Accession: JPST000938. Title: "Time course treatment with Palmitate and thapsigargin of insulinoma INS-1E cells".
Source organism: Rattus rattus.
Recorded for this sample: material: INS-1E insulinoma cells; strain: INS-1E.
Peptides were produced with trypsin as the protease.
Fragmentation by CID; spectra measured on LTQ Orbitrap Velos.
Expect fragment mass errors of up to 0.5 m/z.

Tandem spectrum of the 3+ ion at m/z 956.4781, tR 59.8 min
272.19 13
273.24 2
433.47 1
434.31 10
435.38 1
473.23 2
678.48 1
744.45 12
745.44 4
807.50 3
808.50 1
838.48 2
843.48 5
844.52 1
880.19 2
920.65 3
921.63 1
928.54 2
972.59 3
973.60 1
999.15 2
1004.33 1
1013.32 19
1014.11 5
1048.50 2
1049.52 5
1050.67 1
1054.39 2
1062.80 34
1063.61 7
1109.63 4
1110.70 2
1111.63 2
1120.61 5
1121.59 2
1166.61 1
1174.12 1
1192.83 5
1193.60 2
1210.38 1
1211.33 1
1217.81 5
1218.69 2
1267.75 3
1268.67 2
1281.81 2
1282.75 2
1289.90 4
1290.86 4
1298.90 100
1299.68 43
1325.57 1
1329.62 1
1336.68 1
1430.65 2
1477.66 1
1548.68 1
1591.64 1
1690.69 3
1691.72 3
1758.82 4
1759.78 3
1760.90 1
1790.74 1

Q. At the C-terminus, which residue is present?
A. R, arginine.

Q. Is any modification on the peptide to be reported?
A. Yes; an iTRAQ 8-plex tag on the N-terminus.

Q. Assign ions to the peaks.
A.
y2+: 272.19
b1+: 434.31
b1+ iso1: 435.38
b3+: 678.48
y6+: 744.45
y6+ iso1: 745.44
b4+: 807.50
b4+ iso1: 808.50
y7+: 843.48
y7+ iso1: 844.52
b12++: 880.19
b5+: 920.65
b5+ iso1: 921.63
y8+: 972.59
y8+ iso1: 973.60
b14++: 1013.32
b6+: 1049.52
b6+ iso1: 1050.67
b15++: 1062.80
y9+: 1109.63
y9+ iso1: 1110.70
b7+: 1120.61
b7+ iso1: 1121.59
b17++: 1192.83
y20++: 1217.81
b8+: 1267.75
b8+ iso1: 1268.67
b19-H2O++: 1289.90
b19++: 1298.90
y11+: 1336.68
b9+: 1430.65
b12+: 1758.82
b12+ iso1: 1759.78

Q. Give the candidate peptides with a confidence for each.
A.
* [iTRAQ8plex]-EPFELEAFYTNLHEVPYPDPR | near certain, 99%

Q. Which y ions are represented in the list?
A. y2, y6, y7, y8, y9, y11 and y20.

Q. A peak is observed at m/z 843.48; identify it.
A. The ion at m/z 843.48 is y7+, corresponding to the last 7 residues (VPYPDPR), charge 1+.